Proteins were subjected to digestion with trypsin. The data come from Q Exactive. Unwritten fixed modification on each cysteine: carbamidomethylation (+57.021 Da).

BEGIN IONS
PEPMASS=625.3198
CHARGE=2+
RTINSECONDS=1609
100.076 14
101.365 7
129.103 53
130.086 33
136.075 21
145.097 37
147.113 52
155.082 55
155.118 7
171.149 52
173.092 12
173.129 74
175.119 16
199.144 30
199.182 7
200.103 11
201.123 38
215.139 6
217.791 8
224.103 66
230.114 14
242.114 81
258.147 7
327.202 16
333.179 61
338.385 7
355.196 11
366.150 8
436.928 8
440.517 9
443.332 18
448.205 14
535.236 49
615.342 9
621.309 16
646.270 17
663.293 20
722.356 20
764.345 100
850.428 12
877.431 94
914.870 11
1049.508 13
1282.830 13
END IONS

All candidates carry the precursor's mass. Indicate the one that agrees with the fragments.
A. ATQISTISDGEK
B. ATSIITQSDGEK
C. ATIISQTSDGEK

ATSIITQSDGEK, choice B. The b and y ion matches total 5 for A, 8 for B and 6 for C.

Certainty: 99%
Matched peaks:
147.113 y1
333.179 y3
448.205 y4
535.236 y5
663.293 y6
764.345 y7
877.431 y8
173.092 b2
129.103 y1-H2O
130.086 y1-NH3
258.147 y2-H2O
646.270 y6-NH3
155.082 b2-H2O
242.114 b3-H2O
355.196 b4-H2O
145.097 a2
173.129 int SI-CO
201.123 int SI
215.139 int IT
230.114 int TQ